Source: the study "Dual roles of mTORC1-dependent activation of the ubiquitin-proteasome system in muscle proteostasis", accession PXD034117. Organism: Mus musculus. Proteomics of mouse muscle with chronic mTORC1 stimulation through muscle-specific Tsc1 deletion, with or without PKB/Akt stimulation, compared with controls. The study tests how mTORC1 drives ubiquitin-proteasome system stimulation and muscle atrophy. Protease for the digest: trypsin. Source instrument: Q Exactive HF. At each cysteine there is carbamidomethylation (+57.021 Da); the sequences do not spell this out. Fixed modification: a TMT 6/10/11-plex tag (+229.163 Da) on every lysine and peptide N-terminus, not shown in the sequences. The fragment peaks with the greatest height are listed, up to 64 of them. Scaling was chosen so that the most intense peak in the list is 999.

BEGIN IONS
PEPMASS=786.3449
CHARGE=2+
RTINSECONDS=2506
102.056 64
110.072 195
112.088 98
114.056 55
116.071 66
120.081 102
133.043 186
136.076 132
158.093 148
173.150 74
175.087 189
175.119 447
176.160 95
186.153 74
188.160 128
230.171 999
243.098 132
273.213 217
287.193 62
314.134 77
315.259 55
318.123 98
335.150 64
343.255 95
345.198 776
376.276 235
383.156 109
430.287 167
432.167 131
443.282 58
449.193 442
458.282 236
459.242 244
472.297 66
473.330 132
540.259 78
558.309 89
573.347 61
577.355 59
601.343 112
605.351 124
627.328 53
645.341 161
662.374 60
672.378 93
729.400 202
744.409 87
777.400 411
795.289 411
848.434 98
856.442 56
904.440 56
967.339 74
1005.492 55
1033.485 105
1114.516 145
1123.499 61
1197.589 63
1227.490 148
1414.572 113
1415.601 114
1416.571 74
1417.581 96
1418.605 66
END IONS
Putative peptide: DIFGDACDNCR, firm
Intensity explained: 55% | From protein: Thrombospondin-4 (Thbs4, Q9Z1T2) | Taxon: Mus musculus
Annotated peaks:
175.119: y1+ +R
335.150: y2+ +C
449.193: y3+ +N
795.289: y6+ +ACD
967.339: y8+ +GD
1227.490: y10+ +IF
345.198: b1+ +D
458.282: b2+ +I
605.351: b3+ +F
662.374: b4+ +G
777.400: b5+ +D
848.434: b6+ +A
1123.499: b8+ +CD
158.093: y1-NH3+
318.123: y2-NH3+
432.167: y3-NH3+
430.287: a2+
577.355: a3+
112.088: imm R-NH3
120.081: imm F
133.043: imm C(cam)
230.171: cleaved tag